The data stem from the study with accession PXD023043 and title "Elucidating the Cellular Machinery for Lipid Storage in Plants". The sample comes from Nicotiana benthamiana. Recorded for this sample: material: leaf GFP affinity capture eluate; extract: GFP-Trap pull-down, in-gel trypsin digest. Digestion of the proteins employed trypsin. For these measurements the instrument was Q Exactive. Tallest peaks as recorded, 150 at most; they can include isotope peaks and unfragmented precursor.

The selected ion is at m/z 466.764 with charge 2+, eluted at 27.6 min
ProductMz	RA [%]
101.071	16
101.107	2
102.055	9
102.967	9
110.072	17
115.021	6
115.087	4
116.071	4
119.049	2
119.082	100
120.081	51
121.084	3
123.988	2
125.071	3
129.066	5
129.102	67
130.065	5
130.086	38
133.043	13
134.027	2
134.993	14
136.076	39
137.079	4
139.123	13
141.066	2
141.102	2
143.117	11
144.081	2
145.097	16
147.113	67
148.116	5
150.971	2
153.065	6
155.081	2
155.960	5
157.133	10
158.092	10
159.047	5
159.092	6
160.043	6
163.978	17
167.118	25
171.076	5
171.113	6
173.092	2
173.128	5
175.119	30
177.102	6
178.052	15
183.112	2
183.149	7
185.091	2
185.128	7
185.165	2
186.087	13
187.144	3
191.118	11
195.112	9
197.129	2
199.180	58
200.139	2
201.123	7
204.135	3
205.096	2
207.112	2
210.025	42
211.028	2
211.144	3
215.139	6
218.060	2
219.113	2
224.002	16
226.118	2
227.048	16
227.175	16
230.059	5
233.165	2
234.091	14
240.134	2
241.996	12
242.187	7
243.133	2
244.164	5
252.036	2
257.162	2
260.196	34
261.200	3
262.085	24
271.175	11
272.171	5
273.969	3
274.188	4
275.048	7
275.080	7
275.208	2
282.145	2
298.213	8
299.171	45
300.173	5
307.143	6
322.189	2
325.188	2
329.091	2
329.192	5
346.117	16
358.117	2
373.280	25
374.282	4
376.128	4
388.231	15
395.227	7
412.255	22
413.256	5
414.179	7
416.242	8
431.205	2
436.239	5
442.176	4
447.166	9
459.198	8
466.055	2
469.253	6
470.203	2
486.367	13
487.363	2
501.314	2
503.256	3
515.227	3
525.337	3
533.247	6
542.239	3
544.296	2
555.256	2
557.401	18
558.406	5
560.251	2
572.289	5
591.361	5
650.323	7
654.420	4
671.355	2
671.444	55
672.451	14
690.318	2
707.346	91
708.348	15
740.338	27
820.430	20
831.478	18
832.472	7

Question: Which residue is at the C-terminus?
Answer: The residue is lysine (K).

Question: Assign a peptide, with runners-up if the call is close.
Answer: TC(+57.02)NALLLK (0.99)

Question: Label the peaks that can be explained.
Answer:
101.11 K immonium
129.10 y1-H2O
130.09 y1-NH3
133.04 C(cam) immonium
147.11 y1
148.12 y1 iso1
234.09 a2
242.19 y2-H2O
260.20 y2
261.20 y2 iso1
262.09 b2
298.21 internal-ALL
299.17 internal-NAL
300.17 internal-NAL iso1
346.12 internal-C(+57.02)NA
358.12 b3-H2O
373.28 y3
374.28 y3 iso1
376.13 b3
412.26 internal-NALL
413.26 internal-NALL iso1
416.24 y7 2+
447.17 b4
459.20 internal-C(+57.02)NAL
486.37 y4
542.24 b5-H2O
557.40 y5
558.41 y5 iso1
560.25 b5
654.42 y6-NH3
671.44 y6
672.45 y6 iso1
831.48 y7

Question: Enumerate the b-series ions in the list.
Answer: b2, b3, b4 and b5.

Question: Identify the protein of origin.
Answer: phosphopyruvate hydratase (LOC104215959, A0A1U7VQN7, Nicotiana sylvestris), residues 345 to 352 (not unique: other genes encoding it, 3).